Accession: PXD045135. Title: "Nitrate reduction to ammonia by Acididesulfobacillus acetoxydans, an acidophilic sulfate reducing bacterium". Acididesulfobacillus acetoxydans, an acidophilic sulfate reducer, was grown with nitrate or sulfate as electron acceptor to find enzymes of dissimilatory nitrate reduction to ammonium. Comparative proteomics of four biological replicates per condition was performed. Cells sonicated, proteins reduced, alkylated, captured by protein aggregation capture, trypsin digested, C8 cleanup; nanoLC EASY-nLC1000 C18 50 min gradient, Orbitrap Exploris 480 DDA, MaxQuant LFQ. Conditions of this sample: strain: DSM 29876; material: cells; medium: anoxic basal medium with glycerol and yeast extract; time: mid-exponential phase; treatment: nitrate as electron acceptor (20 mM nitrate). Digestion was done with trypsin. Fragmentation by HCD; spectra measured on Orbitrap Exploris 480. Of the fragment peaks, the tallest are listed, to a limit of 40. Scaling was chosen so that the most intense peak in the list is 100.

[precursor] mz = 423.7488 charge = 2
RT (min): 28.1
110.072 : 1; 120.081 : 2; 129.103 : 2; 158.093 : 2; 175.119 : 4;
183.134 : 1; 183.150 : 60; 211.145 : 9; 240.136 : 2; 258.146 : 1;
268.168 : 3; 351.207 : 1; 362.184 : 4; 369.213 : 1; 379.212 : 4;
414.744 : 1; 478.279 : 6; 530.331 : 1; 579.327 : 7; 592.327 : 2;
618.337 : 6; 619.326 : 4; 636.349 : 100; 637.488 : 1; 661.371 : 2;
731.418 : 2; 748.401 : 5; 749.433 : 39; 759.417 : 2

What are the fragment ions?
120.081 imm(F)
158.093 y1-NH3
175.119 y1
183.150 a2
211.145 b2
240.136 int(GTV-H2O)
258.146 int(GTV)
268.168 b3
351.207 b4-H2O
362.184 y3-NH3
369.213 b4
379.212 y3
414.744 parent-H2O(2+)
478.279 y4
579.327 y5
618.337 y6-H2O
619.326 y6-NH3
636.349 y6
731.418 y7-H2O
749.433 y7

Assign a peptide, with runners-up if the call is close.
PIGTVFGR
Probability correct: 0.99

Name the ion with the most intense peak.
m/z: 636.349 | Ion: y6 | Description: the last 6 residues (GTVFGR), charge 1+

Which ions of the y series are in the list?
y1, y3, y4, y5, y6 and y7.